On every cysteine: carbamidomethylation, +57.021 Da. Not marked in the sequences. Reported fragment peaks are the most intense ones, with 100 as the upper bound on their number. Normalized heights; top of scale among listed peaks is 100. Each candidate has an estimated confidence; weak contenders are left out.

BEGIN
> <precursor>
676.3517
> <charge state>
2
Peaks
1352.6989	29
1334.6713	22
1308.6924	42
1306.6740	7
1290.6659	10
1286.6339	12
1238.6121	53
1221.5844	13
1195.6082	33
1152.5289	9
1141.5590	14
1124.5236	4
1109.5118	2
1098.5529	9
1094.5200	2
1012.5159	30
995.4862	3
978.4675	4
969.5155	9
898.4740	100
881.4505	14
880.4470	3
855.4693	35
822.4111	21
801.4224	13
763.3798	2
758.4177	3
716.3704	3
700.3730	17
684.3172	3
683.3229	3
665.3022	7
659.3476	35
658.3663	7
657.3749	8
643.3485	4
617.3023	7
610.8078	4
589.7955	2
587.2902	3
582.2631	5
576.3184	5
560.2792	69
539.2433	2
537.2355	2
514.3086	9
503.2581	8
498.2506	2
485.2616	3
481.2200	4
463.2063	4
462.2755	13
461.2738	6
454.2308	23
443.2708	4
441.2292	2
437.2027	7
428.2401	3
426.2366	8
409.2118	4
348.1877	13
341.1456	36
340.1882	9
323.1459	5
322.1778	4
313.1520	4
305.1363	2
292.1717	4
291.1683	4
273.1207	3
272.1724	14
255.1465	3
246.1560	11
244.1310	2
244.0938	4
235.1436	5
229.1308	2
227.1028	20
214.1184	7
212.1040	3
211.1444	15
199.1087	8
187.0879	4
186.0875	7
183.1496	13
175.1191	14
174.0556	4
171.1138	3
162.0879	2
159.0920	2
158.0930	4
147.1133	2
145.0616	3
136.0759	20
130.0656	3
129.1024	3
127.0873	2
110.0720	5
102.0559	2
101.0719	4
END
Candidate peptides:
1. LPENPTGEAK[Carbamyl]PR [90%]
Elemental formula: C57H94N18O20
Theoretical neutral mass: 1350.6892 Da
Precursor mass error: -0.2 ppm
Intensity explained: 42%
Cleavages seen: 11 of 11
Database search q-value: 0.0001
From protein: 2-heptyl-4(1H)-quinolone synthase subunit PqsC (pqsC, Q9I4X1)
Organism: Pseudomonas aeruginosa
Measured neutral mass: 1350.689 Da
Stretches of unproven order: none
Labelled peaks: 102.06 (imm(E)), 158.09 (y(1)-NH3+), 175.12 (y(1)+), 183.15 (a(2)+), 211.14 (b(2)+), 255.15 (y(2)-NH3+), 272.17 (y(2)+), 313.15 (int NPT), 322.18 (b(3)-H2O+), 340.19 (b(3)+), 341.15 (int PEN), 426.24 (a(4)+), 437.20 (b(4)-NH3+), 441.23 (y(8)-NH3++), 443.27 (y(3)+), 454.23 (b(4)+), 498.25 (y(9)-NH3++), 514.31 (y(4)+), 539.24 (int PENPT), 610.81 (y(11)-H2O++), 643.35 (y(5)+), 700.37 (y(6)+), 801.42 (y(7)+), 881.45 (y(8)-NH3+), 898.47 (y(8)+), 995.49 (y(9)-NH3+), 1012.52 (y(9)+), 1124.52 (y(10)-NH3+), 1141.56 (y(10)+), 1221.58 (y(11)-NH3+), 1238.61 (y(11)+)

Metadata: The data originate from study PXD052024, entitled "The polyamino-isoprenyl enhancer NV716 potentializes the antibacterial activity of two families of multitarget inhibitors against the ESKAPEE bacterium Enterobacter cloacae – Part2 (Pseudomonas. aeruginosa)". The origin of the sample is Pseudomonas aeruginosa BWHPSA046. The sample: strain: PAO1; material: total cell lysate; extract: streptavidin enrichment of desthiobiotin-clicked proteins. Cleaved with trypsin. Measured on Q Exactive Plus. Peaks come from MaxQuant's processed lists, in which most multiply charged fragments are given as 1+.